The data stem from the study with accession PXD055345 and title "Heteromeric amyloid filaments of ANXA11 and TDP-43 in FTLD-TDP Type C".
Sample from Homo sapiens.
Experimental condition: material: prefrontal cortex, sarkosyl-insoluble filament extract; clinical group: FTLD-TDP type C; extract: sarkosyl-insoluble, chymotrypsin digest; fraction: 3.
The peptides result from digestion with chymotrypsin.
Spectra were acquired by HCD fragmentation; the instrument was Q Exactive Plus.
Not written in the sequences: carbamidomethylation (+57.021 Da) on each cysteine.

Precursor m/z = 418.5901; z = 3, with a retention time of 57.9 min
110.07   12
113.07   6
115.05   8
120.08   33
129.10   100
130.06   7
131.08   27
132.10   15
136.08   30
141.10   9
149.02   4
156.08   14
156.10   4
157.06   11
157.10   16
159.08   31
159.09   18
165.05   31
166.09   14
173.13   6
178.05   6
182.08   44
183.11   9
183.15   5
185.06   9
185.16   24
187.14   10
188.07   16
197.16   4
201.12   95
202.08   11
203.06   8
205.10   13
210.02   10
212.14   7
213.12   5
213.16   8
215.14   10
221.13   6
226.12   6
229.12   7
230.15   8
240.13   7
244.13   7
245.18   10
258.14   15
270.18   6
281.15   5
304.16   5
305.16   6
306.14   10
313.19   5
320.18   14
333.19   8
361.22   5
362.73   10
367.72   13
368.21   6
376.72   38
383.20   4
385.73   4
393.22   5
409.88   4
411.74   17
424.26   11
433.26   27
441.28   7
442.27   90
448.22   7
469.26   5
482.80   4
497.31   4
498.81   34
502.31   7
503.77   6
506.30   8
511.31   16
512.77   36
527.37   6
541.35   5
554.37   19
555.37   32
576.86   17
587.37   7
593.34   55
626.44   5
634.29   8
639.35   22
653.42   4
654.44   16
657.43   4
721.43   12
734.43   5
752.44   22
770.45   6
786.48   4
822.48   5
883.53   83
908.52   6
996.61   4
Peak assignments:
- y7(2+), 442.27
- y7, 883.53
- y8(2+), 498.81
- b2, 159.08
- y7-H2O(2+), 433.26
- a2, 131.08
- int(PERQKL), 752.44
- int(PERQK), 639.35
- y10(2+), 576.86
- b3, 258.14
- y1, 132.10
- y2, 245.18
- y3(2+), 187.14
- a3, 230.15
- b3-H2O, 240.13
- b7-H2O(2+), 368.21
- int(PER), 383.20
- y8, 996.61
- y5, 657.43
- y6, 786.48
Candidates: {"TGVLPERQKLL": "high, 99%"}
Modifications: none
Chemical formula: C56H100N16O16
Theoretical neutral mass: 1252.7503 Da
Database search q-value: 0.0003
Protein match: Ubiquitin-like domain-containing CTD phosphatase 1 (UBLCP1, Q8WVY7)
Location: 36-46
Taxon: Homo sapiens
Observed mass: 1252.748 Da
Residues whose order the peaks leave open: R7-Q8